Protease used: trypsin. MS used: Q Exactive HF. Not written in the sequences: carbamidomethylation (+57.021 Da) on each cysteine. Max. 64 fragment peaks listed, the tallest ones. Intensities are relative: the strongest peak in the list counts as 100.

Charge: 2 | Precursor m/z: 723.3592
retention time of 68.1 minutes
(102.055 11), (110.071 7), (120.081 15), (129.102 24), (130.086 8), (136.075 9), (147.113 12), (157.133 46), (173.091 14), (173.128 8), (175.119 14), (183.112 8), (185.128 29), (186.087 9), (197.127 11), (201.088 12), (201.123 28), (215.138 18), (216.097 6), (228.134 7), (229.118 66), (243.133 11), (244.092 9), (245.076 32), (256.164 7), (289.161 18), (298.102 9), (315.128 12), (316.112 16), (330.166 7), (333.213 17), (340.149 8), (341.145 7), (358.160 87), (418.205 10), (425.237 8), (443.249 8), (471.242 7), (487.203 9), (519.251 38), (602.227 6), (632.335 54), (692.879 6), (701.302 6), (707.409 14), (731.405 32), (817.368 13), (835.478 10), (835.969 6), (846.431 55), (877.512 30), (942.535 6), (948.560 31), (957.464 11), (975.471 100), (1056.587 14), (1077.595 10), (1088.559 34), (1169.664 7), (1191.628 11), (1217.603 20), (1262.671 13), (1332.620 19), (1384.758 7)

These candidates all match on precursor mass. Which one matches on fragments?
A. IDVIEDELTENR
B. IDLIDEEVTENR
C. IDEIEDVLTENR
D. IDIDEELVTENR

Option C, IDEIEDVLTENR.

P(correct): 0.99
Peak annotations:
102.055  imm E
175.119  y_1
197.127  int. LT-H2O
201.123  a_2
215.138  int. LT
216.097  int. EN-CO
229.118  b_2
243.133  int. EI
244.092  int. EN
245.076  int. DE
289.161  y_2
330.166  a_3
340.149  b_3-H2O
358.160  b_3
418.205  y_3
443.249  a_4
471.242  b_4
487.203  int. DEIE
519.251  y_4
632.335  y_5
731.405  y_6
846.431  y_7
957.464  y_8-H2O
975.471  y_8
1088.559  y_9
1217.603  y_10
1332.620  y_11
Probable co-eluting peptide: AIANEAGINFISVK [z=2] - y_1 147.113, b_2 185.128, b_3 256.164, y_3 333.213, y_6 707.409, y_8 877.512, y_10 1077.595, y_11 1191.628, y_12 1262.671